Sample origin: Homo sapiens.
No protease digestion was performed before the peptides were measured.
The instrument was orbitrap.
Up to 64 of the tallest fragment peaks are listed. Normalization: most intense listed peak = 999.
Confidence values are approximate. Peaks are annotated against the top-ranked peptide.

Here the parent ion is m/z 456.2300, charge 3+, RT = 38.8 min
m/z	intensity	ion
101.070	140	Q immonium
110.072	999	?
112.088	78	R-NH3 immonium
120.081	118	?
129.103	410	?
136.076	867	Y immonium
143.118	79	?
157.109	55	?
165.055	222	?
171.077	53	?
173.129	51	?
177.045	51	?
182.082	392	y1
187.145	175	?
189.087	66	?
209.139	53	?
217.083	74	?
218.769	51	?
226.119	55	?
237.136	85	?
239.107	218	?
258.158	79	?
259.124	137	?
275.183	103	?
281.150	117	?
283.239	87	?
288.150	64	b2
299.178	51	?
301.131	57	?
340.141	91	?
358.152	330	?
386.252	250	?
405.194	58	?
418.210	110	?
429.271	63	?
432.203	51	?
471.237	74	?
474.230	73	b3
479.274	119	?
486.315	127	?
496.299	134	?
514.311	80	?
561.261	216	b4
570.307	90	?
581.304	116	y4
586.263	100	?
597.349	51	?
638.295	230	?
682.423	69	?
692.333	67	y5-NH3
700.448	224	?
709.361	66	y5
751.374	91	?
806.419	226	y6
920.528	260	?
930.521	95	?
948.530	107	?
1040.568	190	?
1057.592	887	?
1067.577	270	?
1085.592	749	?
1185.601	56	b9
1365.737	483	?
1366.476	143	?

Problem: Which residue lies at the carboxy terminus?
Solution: Y, that is, tyrosine.

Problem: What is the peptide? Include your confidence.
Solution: RMWSPQDRKY
Assignment confidence: 99%
Further peaks fit a co-eluting peptide: RTKQTLGYHVY [z=3] - b2 258.158, y2 281.150, b3 386.252, y3 418.210, b4 514.311, y5 638.295, b8 948.530, b9 1085.592